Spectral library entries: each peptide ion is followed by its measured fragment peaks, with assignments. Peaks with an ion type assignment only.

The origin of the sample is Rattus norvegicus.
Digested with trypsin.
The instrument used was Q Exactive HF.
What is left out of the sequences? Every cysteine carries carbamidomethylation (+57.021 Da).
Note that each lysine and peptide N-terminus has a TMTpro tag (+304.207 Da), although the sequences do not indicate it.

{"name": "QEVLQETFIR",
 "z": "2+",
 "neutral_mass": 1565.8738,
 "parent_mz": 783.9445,
 "productMz": [120.081,175.119,271.176,305.214,405.278,433.273,435.272,536.319,562.315,661.384,665.361,774.467,774.938,775.429,793.420,902.526,906.504,1005.572,1031.568,1114.606,1132.618,1134.615,1279.684,1566.879],
 "h": [3,9,2,2,1,4,1,7,6,9,2,7,2,2,3,4,5,8,5,3,2,8,1,100],
 "assignment": ["immonium F","y1","y2-NH3","tag ion","a1","b1","y3","y4","b2","b3","y5","b4","precursor-H2O++","precursor-NH3++","y6","b5","y7","y8","b6","b7-H2O","b7","y9","b8","precursor"]}
Estimated probability: 0.99

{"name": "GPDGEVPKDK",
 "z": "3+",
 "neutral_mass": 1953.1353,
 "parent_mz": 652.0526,
 "productMz": [305.214,362.235,451.319,566.346,574.315,645.388,732.384,760.378,831.451,859.447,1095.701,1194.768,1380.834,1388.801,1503.828,1592.912],
 "h": [22,20,39,15,42,7,10,60,13,57,100,19,36,8,25,18],
 "assignment": ["tag ion","b1","y1","y2","b3","int PKD","a5","b5","a6","b6","y4","y5","y7","b8","b9","y9"]}
Estimated probability: 0.99

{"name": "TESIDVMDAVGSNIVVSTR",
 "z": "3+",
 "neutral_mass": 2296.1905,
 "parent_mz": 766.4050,
 "productMz": [175.119,187.108,202.082,229.118,247.075,305.214,316.150,318.112,346.143,363.199,462.267,535.305,561.335,604.326,622.337,674.420,717.411,735.421,788.463,832.438,850.447,875.495,914.504,915.494,932.516,949.516,1031.585,1080.557,1102.622,1195.583,1217.649,1266.621,1348.688],
 "h": [11,4,3,4,5,4,4,4,5,9,8,8,11,6,19,5,7,17,7,4,100,13,3,4,72,41,21,6,10,10,13,8,5],
 "assignment": ["y1","int VS","int SN","int ID","int MD","tag ion","int SID","int MDA","int DVM","y3","y4","b2","y5","b3-H2O","b3","y6","b4-H2O","b4","y7","b5-H2O","b5","y8","y9-H2O","y9-NH3","y9","b6","y10","b7","y11","b8","y12","b9","y13"]}
Estimated probability: 0.99

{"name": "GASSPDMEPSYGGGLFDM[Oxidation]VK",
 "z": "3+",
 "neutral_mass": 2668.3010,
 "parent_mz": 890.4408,
 "productMz": [120.081,136.076,157.097,167.082,185.092,213.087,227.103,261.091,305.215,362.236,410.138,433.273,451.320,473.170,519.220,520.305,550.389,579.343,589.327,607.337,633.426,697.424,748.453,812.451,819.417,895.521,922.463,950.457,959.520,1051.505,1061.489,1065.626,1072.603,1079.501,1122.651,1129.624,1179.670,1186.649,1243.670,1245.577,1263.586,1342.739,1406.736,1526.818,1572.806,1590.817],
 "h": [8,16,4,7,7,9,3,3,6,3,3,7,52,4,4,10,21,4,7,36,12,14,15,22,63,19,4,28,23,14,5,4,3,100,5,4,9,5,12,6,6,3,4,11,3,16],
 "assignment": ["immonium F","immonium Y","int SP-CO","int SP-H2O","int SP","int PD","int EP","int ME","tag ion","b1","int FDM[Oxidation]","b2","y1","int PDME","int PSYGGG","b3","y2","a4","b4-H2O","b4","y3-CH4SO","y3","y4-CH4SO","y4","b6","y5-CH4SO","a7","b7","y5","a8","b8-H2O","y7-CH4SO","y6","b8","y8-CH4SO","y7","y9-CH4SO","y8","y9","b10-H2O","b10","y10-CH4SO","y10","y12-CH4SO","y12-H2O","y12"]}
Estimated probability: 0.99